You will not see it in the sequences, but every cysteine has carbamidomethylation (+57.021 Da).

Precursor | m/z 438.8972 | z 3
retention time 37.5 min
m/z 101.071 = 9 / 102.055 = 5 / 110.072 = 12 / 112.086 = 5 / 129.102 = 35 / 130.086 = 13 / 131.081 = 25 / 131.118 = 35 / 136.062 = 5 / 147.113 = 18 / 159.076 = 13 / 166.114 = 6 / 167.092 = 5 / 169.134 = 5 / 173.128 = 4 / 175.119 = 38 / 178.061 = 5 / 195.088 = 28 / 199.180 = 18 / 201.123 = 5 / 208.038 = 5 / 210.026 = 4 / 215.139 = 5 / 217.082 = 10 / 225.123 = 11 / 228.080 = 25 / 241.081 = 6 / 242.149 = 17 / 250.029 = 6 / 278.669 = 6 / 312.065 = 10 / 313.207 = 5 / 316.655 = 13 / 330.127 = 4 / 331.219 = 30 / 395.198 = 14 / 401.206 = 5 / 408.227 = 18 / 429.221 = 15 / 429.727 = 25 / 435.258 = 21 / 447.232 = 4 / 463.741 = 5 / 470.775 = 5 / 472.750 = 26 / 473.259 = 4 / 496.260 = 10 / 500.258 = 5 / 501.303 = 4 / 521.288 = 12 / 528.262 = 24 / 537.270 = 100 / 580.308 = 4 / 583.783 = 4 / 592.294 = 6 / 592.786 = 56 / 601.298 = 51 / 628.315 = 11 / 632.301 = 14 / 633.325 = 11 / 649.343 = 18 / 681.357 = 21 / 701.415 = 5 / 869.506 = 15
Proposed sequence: LQEEAVQADRR, very strong
PTMs: none | Monoisotopic mass: 1313.6688 Da | Mass error: +0.8 ppm | Explained intensity: 46% | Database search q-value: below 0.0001 | Order not shown by the fragments: A5-D9
Marked peaks:
m/z 101.071 = 9 <imm. Q> / 102.055 = 5 <imm. E> / 110.072 = 12 <unknown> / 112.086 = 5 <imm. R-NH3> / 129.102 = 35 <unknown> / 130.086 = 13 <unknown> / 131.081 = 25 <unknown> / 131.118 = 35 <unknown> / 136.062 = 5 <unknown> / 147.113 = 18 <unknown> / 159.076 = 13 <unknown> / 166.114 = 6 <y2^2> / 167.092 = 5 <unknown> / 169.134 = 5 <unknown> / 173.128 = 4 <unknown> / 175.119 = 38 <y1> / 178.061 = 5 <unknown> / 195.088 = 28 <unknown> / 199.180 = 18 <unknown> / 201.123 = 5 <unknown> / 208.038 = 5 <unknown> / 210.026 = 4 <unknown> / 215.139 = 5 <unknown> / 217.082 = 10 <unknown> / 225.123 = 11 <b2-NH3> / 228.080 = 25 <unknown> / 241.081 = 6 <unknown> / 242.149 = 17 <b2> / 250.029 = 6 <unknown> / 278.669 = 6 <unknown> / 312.065 = 10 <unknown> / 313.207 = 5 <y2-H2O> / 316.655 = 13 <unknown> / 330.127 = 4 <internal EEA> / 331.219 = 30 <y2> / 395.198 = 14 <unknown> / 401.206 = 5 <unknown> / 408.227 = 18 <y7^2> / 429.221 = 15 <y3-NH3> / 429.727 = 25 <unknown> / 435.258 = 21 <unknown> / 447.232 = 4 <unknown> / 463.741 = 5 <y8-H2O^2> / 470.775 = 5 <unknown> / 472.750 = 26 <y8^2> / 473.259 = 4 <unknown> / 496.260 = 10 <unknown> / 500.258 = 5 <y4-NH3> / 501.303 = 4 <unknown> / 521.288 = 12 <unknown> / 528.262 = 24 <y9-H2O^2> / 537.270 = 100 <y9^2> / 580.308 = 4 <unknown> / 583.783 = 4 <unknown> / 592.294 = 6 <y10-H2O^2> / 592.786 = 56 <y10-NH3^2> / 601.298 = 51 <y10^2> / 628.315 = 11 <y5-NH3> / 632.301 = 14 <unknown> / 633.325 = 11 <unknown> / 649.343 = 18 <unknown> / 681.357 = 21 <unknown> / 701.415 = 5 <unknown> / 869.506 = 15 <unknown>

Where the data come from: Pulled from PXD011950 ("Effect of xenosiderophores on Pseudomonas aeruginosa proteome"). Species: Pseudomonas aeruginosa PAO1. Recorded for this sample: strain: PAO1; material: cell lysate; medium: iron-starvation medium. The enzyme used for digestion was trypsin. Spectra were acquired on Q Exactive.